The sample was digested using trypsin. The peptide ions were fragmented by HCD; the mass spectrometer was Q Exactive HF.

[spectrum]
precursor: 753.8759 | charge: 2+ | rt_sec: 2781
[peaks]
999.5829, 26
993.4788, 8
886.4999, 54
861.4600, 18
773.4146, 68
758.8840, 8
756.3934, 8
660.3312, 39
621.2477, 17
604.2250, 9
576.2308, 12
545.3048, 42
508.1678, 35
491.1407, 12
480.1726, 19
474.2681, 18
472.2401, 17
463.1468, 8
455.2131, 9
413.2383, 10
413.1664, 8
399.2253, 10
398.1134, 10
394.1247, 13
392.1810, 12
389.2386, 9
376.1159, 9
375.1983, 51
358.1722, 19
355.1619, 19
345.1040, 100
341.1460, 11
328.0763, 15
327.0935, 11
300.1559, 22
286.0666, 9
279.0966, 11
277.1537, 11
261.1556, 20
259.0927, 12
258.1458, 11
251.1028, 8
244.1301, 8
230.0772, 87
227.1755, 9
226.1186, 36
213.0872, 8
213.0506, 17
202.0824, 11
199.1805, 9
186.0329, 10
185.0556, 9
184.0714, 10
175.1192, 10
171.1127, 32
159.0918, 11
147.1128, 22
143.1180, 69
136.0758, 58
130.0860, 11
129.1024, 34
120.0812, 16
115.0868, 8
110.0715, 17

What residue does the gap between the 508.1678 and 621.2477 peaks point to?
The distance between the peaks is 113.0799, which fits the residue mass of leucine or isoleucine (L/I), 113.0841.

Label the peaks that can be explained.
147.1128 = y1; 261.1556 = y2; 375.1983 = y3; 474.2681 = y4; 545.3048 = y5; 660.3312 = y6; 773.4146 = y7; 886.4999 = y8; 999.5829 = y9; 230.0772 = b2; 345.1040 = b3; 508.1678 = b4; 621.2477 = b5; 129.1024 = y1-H2O; 130.0860 = y1-NH3; 244.1301 = y2-NH3; 358.1722 = y3-NH3; 756.3934 = y7-NH3; 213.0506 = b2-NH3; 327.0935 = b3-H2O; 328.0763 = b3-NH3; 491.1407 = b4-NH3; 604.2250 = b5-NH3; 202.0824 = a2; 480.1726 = a4; 143.1180 = int. AV-CO; 171.1127 = int. AV; 199.1805 = int. LI-CO; 227.1755 = int. LI; 251.1028 = int. DY-CO; 277.1537 = int. YL; 279.0966 = int. DY; 300.1559 = int. LDA; 392.1810 = int. DYL; 394.1247 = int. DDY; 399.2253 = int. LDAV; 413.2383 = int. ILDA; 136.0758 = Y immonium

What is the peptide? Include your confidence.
{"NDDYLILDAVNNK": 0.99}

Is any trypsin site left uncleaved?
There are none.

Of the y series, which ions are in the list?
y1, y2, y3, y4, y5, y6, y7, y8 and y9.

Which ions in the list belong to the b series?
b2, b3, b4 and b5.

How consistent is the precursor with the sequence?
Theoretical m/z = 753.8754, thus error = +0.7 ppm.